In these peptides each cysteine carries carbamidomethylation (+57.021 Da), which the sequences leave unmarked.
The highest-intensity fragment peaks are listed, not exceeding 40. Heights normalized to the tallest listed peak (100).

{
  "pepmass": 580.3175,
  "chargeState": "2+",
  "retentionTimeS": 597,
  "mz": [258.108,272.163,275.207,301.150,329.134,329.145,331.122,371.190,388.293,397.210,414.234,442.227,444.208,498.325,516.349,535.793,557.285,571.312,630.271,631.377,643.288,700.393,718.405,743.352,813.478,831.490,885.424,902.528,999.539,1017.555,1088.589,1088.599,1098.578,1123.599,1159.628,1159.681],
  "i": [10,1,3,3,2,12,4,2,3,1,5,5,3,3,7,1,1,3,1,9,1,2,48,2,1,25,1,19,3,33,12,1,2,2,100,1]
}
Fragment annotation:
b3 258.108
y2 275.207
a4 301.150
b4 329.145
internal SDQ 331.122
internal ADAL 371.190
y3 388.293
a5 414.234
b5 442.227
internal LSDQ 444.208
y4 516.349
y10-18^2 535.793
p-18^2 571.312
y5 631.377
y6-18 700.393
y6 718.405
y7-18 813.478
y7 831.490
b9 885.424
y8 902.528
y9-18 999.539
y9 1017.555
y10 1088.599
p 1159.628
Top candidate: AADALSDQLKK
Assignment confidence: 0.99
Molecular formula: C49H86N14O18
Monoisotopic mass: 1158.6245 Da
Error: -3.5 ppm
Intensity explained: 91%
Bonds covered: 9 of 10
From protein: Thioredoxin domain (Amuc_0147, B2ULU7)
Neutral mass: 1158.620 Da
Residues whose order the peaks leave open: none

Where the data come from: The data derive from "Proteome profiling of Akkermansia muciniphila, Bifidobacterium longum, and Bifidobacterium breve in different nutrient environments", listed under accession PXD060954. Sample: Akkermansia muciniphila ATCC BAA-835. Sample details: strain: ATCC BAA-835; treatment: monoculture; medium: BHI base medium; material: cell pellet; time: 24 h. The digestion used trypsin. The experiment used timsTOF Pro as its mass spectrometer.